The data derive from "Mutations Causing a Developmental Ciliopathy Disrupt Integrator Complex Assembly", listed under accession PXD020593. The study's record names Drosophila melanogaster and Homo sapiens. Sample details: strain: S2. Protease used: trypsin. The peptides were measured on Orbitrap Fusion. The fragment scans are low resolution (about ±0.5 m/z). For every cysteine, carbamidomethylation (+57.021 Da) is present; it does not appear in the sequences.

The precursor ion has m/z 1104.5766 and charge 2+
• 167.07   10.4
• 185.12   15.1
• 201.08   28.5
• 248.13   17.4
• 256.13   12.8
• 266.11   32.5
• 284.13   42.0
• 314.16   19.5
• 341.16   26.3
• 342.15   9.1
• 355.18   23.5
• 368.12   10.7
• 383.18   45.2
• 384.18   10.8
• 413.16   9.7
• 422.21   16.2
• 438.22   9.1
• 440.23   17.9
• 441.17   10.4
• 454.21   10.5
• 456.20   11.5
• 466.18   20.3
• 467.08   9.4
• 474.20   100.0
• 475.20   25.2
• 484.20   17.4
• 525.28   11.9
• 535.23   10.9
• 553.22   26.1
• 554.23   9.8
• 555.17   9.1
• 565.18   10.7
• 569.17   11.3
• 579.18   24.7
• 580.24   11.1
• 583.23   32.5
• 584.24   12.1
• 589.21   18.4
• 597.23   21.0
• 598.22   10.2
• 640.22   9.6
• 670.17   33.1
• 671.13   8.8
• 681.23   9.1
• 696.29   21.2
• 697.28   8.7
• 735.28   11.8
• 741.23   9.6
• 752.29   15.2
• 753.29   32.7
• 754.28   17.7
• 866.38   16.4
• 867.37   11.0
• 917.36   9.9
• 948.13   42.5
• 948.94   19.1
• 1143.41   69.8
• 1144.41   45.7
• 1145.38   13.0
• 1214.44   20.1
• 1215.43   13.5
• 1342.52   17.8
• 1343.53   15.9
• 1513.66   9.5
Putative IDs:
1. AEIPSVVGIGAAPETNLDPETK	0.99
PTMs: none
Calculated monoisotopic mass: 2207.1321 Da
Precursor error: +2.9 ppm
Intensity explained: 55%
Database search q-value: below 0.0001
Organism: Drosophila melanogaster
Order not shown by the fragments: A1-E2, P4-V6, G10-A11, P13-E14, T15-L17, P19-E20, T21-K22
Explained peaks: b2 = 201.08, y2 = 248.13, b3 = 314.16, a4 = 383.18, y4-H2O = 456.20, y4 = 474.20, y4 isotope = 475.20, a6 = 569.17, b6-H2O = 579.18, b6-H2O isotope = 580.24, y5 = 589.21, b6 = 597.23, b6 isotope = 598.22, b7 = 696.29, b7 isotope = 697.28, b8-H2O = 735.28, b8 = 753.29, b8 isotope = 754.28, b9 = 866.38, b9 isotope = 867.37, y8 = 917.36, y19++ = 948.13, y10 = 1143.41, y10 isotope = 1144.41, y11 = 1214.44, y11 isotope = 1215.43, y13 = 1342.52, y13 isotope = 1343.53